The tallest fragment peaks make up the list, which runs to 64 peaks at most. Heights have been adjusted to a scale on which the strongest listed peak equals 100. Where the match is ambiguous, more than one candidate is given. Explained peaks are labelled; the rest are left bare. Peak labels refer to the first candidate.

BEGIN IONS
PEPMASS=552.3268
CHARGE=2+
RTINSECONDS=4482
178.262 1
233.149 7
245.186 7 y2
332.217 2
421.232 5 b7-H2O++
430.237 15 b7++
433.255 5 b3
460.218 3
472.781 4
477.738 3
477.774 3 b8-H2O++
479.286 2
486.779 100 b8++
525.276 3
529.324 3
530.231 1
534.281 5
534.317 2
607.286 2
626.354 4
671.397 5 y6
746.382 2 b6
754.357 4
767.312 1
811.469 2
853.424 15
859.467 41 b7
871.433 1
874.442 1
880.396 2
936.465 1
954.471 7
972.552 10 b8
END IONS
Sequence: RYLPDTLLL, 99%
Chemical formula: C52H86N12O14 | Backbone bonds with an ion: 4 of 8 | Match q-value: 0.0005 | Source protein: Catechol O-methyltransferase (COMT, P21964) | Organism: Homo sapiens | Observed mass: 1102.639 Da | Order not fixed by the main ion series: R1-L3, P4-T6
Looks chimeric with: EYGKFFVTL/2 at m/z 552.29, with 233.149: y2, 332.217: y3, 479.286: y4, 626.354: y5, 811.469: y7, 871.433: b7

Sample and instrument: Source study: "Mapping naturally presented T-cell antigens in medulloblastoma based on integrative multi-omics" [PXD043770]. The sample material stems from Homo sapiens. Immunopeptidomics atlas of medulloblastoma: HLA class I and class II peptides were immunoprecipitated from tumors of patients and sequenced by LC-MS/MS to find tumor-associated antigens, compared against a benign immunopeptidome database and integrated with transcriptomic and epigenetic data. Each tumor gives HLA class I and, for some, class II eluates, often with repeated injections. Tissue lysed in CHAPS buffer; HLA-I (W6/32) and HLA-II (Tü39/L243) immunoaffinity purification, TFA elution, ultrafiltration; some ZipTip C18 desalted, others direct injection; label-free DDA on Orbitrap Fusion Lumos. Recorded for this sample: material: brain tumor tissue; clinical group: medulloblastoma; extract: HLA class I immunoprecipitation (W6/32). Digestion protocol: none (no protease). Mass spectrometer Orbitrap Fusion Lumos, fragmentation CID.